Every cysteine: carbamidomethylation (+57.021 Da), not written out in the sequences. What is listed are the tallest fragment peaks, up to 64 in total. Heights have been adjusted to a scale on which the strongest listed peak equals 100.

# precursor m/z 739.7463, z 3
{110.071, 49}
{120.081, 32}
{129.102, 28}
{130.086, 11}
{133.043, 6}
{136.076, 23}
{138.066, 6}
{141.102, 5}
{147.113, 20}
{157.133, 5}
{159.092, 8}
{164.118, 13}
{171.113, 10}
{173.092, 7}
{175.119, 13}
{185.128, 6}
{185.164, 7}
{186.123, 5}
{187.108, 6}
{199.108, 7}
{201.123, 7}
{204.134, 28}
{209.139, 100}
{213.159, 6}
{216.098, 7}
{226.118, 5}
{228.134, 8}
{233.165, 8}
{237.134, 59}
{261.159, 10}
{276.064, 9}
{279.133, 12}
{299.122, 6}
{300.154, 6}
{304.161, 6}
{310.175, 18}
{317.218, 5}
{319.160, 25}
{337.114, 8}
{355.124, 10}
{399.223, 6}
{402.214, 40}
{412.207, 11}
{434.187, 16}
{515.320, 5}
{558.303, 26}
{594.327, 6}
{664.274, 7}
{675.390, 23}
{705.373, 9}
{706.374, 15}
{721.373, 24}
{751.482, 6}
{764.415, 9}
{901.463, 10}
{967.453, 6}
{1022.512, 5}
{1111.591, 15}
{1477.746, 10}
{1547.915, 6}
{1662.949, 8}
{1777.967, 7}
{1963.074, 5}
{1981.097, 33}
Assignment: HVPTLAVLRPGIVTVTEN(+0.98)DGK
Confidence: 0.90
PTMs: deamidation on N18
Formula: C98H165N27O31
Precursor mass error: +0.3 ppm
Bond coverage: 6 of 20
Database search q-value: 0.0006
Organism: Spodoptera frugiperda
Order not shown by the fragments: H1-V2, P3-V15, T16-E17
Explained peaks: 110.071 H immonium, 129.102 y1-H2O, 130.086 y1-NH3, 147.113 y1, 186.123 y2-H2O, 187.108 y2-NH3, 204.134 y2, 209.139 a2, 237.134 b2, 319.160 y3, 434.187 y4, 664.274 y6, 1963.074 y19-H2O, 1981.097 y19

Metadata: The study covers Spodoptera frugiperda and Trichoplusia ni. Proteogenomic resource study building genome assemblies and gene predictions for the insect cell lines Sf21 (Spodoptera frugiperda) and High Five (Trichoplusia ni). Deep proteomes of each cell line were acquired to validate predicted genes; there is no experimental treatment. Sample details: strain: Sf21; material: cells; extract: tryptic peptides, high pH reversed-phase prefractionated; method: MaxQuant Andromeda peak list, HCD FTMS. Protease used: trypsin. Fragment m/z values are singly charged equivalents where a charge could be assigned, and as recorded otherwise.